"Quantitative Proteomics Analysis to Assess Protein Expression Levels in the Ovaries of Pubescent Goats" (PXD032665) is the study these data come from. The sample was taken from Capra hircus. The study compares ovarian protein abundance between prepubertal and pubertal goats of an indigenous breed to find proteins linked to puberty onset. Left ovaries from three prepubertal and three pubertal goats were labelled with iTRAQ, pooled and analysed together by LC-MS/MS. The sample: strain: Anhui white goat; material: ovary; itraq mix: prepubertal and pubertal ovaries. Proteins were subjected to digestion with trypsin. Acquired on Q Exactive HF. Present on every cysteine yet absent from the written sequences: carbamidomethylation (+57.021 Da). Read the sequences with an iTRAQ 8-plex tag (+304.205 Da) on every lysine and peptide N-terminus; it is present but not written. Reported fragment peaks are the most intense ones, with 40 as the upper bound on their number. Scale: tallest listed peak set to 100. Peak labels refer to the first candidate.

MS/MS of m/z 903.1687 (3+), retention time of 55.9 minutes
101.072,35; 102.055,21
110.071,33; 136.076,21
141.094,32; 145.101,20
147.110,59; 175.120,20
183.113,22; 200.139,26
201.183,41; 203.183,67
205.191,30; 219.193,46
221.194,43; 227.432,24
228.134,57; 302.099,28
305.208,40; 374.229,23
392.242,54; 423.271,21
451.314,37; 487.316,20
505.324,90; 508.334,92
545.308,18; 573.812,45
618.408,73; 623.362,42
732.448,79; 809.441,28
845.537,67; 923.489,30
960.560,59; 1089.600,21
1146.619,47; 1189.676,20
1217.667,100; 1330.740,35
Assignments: 451.314 y1 +K, 508.334 y2 +G, 623.362 y3 +D, 809.441 y4 +W, 923.489 y5 +N, 392.242 b1 +S, 505.324 b2 +I, 618.408 b3 +I, 732.448 b4 +N, 845.537 b5 +L, 960.560 b6 +D, 1089.600 b7 +E, 1146.619 b8 +G, 1217.667 b9 +A, 1330.740 b10 +L, 487.316 b2-18, 200.139 int. IN-28, 228.134 int. IN, 101.072 imm Q, 102.055 imm E, 305.208 tag ion
Possible identities:
#1 SIINLDEGALVQVQNWDGK - 0.99
Precursor error: +1.5 ppm | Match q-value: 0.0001 | Measured neutral mass: 2706.484 Da